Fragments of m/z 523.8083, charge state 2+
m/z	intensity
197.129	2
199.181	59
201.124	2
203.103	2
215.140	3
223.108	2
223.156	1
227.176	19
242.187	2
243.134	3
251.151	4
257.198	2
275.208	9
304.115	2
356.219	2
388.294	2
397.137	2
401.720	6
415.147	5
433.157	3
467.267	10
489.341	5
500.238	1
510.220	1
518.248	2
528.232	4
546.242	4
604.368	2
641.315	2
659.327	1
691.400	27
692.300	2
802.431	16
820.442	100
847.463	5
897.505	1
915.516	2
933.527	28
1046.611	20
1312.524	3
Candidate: LLESDTIKK
Confidence: 99%
Molecular formula: C46H83N11O16; Monoisotopic mass: 1045.6019 Da; Intensity explained: 89%; Bond coverage: 7 of 8; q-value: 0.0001; Source protein: Ubiquitin carboxyl-terminal hydrolase 2 (UBP2, Q01476); Residues: 1133-1141; Stretches of unproven order: none
Identified fragments: y7 = 820.442; a2 = 199.181; y8 = 933.527; y6 = 691.400; p = 1046.611; b2 = 227.176; y7-H2O = 802.431; y8²⁺ = 467.267; y2 = 275.208; y7-H2O²⁺ = 401.720; y4 = 489.341; internal ESDT = 433.157; internal TI = 215.140; internal LE = 243.134; y5 = 604.368; y8-H2O = 915.516; internal SDT = 304.115; b6-H2O = 641.315; internal IK = 242.187; b3 = 356.219; y3 = 388.294; y2-H2O = 257.198; internal TI-H2O = 197.129; b6 = 659.327

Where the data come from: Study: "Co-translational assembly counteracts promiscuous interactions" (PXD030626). The sample is from Saccharomyces cerevisiae. Conditions of this sample: material: affinity pull-down eluate. Digestion: trypsin. Mass spectrometer: Orbitrap Fusion Lumos. Multiply charged fragments may be listed at their singly charged m/z, since the data were charge-deconvoluted.